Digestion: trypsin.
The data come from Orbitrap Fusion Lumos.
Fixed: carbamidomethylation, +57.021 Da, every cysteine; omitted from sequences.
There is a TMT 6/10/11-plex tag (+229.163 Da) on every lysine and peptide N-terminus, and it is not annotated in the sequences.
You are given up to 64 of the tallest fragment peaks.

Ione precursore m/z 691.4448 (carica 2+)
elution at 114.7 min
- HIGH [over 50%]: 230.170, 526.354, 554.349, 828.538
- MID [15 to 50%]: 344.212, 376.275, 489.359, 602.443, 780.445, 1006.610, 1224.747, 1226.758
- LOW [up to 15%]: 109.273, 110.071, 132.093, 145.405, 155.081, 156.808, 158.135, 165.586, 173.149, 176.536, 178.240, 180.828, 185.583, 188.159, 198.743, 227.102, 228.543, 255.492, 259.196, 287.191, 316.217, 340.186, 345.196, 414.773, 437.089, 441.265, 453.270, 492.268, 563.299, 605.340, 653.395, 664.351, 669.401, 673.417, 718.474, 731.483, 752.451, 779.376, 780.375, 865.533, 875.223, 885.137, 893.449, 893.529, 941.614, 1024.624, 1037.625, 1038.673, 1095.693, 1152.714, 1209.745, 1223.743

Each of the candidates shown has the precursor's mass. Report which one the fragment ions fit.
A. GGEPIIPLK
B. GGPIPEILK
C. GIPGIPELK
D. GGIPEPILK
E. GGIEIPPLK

Answer: B
Counting the matched b and y ions gives 8 for A, 16 for B, 9 for C, 13 for D and 8 for E.

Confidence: very high
Fragment matches:
155.081 → internal GP
227.102 → internal PE
230.170 → intact tag
259.196 → a1
287.191 → b1
316.217 → a2
340.186 → internal IPE
344.212 → b2
376.275 → y1
414.773 → y5^2
441.265 → b3
453.270 → internal IPEI
489.359 → y2
526.354 → a4
554.349 → b4
602.443 → y3
731.483 → y4
752.451 → a6
780.445 → b6
828.538 → y5
865.533 → a7
893.529 → b7
941.614 → y6
1006.610 → b8
1038.673 → y7
1095.693 → y8